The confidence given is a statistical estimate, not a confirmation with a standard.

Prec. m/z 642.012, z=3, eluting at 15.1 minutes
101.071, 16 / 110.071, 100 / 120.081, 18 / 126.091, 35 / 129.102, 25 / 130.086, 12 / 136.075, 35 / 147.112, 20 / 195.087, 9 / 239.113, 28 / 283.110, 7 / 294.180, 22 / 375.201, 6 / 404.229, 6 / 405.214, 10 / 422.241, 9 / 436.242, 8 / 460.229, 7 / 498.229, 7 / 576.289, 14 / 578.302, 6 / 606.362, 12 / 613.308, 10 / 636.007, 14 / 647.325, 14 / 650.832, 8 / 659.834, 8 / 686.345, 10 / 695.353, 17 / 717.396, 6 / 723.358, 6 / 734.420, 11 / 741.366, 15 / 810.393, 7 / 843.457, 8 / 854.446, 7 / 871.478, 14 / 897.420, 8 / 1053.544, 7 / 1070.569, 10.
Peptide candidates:
1. HTFGK[Acetyl]QIAQHQAIQFK (confidence 99%)
Mods: acetylation on K5 | Chemical formula: C88H134N26O23 | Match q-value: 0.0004 | Source protein: Acyl-CoA dehydrogenase (SCO6469, Q9ZBK5) | Species: Streptomyces coelicolor | Precursor neutral mass: 1923.014 Da | Order taken from the database: H1-T2, F3-K5, A8-Q9
Explained peaks:
101.071, 16 "imm Q" / 110.071, 100 "imm H" / 120.081, 18 "imm F" / 126.091, 35 "imm K(ac)-NH3" / 129.102, 25 "y1-H2O" / 130.086, 12 "y1-NH3" / 136.075, 35 "?" / 147.112, 20 "y1" / 195.087, 9 "?" / 239.113, 28 "b2" / 283.110, 7 "?" / 294.180, 22 "y2" / 375.201, 6 "int. FGK[Acetyl]" / 404.229, 6 "y3-H2O" / 405.214, 10 "y3-NH3" / 422.241, 9 "y3" / 436.242, 8 "y7++" / 460.229, 7 "?" / 498.229, 7 "?" / 576.289, 14 "?" / 578.302, 6 "?" / 606.362, 12 "y5" / 613.308, 10 "b5" / 636.007, 14 "precursor-H2O+++" / 647.325, 14 "?" / 650.832, 8 "b11-H2O++" / 659.834, 8 "b11++" / 686.345, 10 "b12-H2O++" / 695.353, 17 "b12++" / 717.396, 6 "y6-NH3" / 723.358, 6 "b6-H2O" / 734.420, 11 "y6" / 741.366, 15 "b6" / 810.393, 7 "?" / 843.457, 8 "y14++" / 854.446, 7 "b7" / 871.478, 14 "y7" / 897.420, 8 "?" / 1053.544, 7 "b9" / 1070.569, 10 "y9".

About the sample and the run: The sample analysed here came from Streptomyces coelicolor. Sample conditions: strain: M145; material: mycelium cells; medium: TSB with 50 mM glucose; time: log phase, 2 days. Enzyme used for proteolysis: trypsin. Tandem mass spectra were obtained on Q Exactive HF-X by means of HCD fragmentation.